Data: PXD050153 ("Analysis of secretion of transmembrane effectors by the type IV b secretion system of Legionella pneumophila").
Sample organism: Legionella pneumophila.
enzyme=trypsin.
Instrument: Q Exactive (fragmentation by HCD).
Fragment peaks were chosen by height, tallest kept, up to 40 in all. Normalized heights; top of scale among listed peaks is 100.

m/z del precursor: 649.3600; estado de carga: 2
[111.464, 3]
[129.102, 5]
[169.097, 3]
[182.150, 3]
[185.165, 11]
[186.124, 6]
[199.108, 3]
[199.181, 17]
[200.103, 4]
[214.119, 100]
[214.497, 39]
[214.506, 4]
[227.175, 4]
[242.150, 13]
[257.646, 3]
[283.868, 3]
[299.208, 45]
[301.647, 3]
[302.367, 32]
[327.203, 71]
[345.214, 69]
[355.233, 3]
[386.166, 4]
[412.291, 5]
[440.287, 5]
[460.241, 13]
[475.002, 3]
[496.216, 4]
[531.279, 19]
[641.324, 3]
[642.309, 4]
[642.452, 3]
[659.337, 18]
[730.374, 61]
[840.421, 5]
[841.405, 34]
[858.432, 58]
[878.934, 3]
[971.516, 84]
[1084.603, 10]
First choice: GGVIIQAQADPTK
Confidence in the match: 99%
Modifications: none; Calculated mass: 1296.7038 Da; Mass error: +1.3 ppm; Share of listed intensity explained: 85%; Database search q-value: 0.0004; Observed mass: 1296.705 Da; Stretches of unproven order: G1-V3, P11-K13
Assigned peaks:
  129.102 y1-H2O
  186.124 a3
  199.108 int PT
  199.181 int II-CO
  200.103 int QA
  214.119 b3
  227.175 int II
  242.150 int IQ
  299.208 a4
  327.203 b4
  345.214 y3
  355.233 int IIQ
  386.166 int AQAD
  412.291 a5
  440.287 b5
  460.241 y4
  531.279 y5
  641.324 y6-H2O
  642.309 y6-NH3
  659.337 y6
  730.374 y7
  840.421 y8-H2O
  841.405 y8-NH3
  858.432 y8
  971.516 y9
  1084.603 y10